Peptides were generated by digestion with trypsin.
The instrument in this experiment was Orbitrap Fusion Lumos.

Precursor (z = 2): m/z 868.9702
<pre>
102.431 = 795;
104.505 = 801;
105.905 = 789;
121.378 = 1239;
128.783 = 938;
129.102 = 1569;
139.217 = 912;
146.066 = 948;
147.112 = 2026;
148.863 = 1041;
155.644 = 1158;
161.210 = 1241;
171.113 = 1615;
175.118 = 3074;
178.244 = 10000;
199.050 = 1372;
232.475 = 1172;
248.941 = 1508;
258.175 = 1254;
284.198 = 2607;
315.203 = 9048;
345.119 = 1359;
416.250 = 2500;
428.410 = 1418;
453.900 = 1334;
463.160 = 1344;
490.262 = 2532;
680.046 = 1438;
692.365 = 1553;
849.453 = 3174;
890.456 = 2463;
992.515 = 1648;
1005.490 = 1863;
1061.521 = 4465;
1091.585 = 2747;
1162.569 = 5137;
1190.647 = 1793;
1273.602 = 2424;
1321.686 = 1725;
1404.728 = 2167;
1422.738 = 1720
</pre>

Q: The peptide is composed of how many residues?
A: A total of 17 residues.

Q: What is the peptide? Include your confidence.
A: GLLATGNHVEVVMTPAK
Chance of being right: 0.99
Also possible: none found

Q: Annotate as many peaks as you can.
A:
| m/z | ion |
|---|---|
| 129.102 | y1-H2O |
| 147.112 | y1 |
| 171.113 | b2 |
| 284.198 | b3 |
| 315.203 | y3 |
| 416.250 | y4 |
| 992.515 | b10 |
| 1091.585 | b11 |
| 1190.647 | b12 |
| 1321.686 | b13 |
| 1404.728 | b14-H2O |
| 1422.738 | b14 |

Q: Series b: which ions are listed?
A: b2, b3, b10, b11, b12, b13 and b14.

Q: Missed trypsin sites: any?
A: Missed cleavages: none.

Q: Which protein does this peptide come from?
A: Peptidase M16 (CTM46_03075, A0A2D3LIZ2), residues 922 to 938; it is shared, with other genes numbering 4.

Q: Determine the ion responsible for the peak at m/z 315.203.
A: m/z 315.203 is assigned as y3, that is, the last 3 residues (PAK), charge 1+.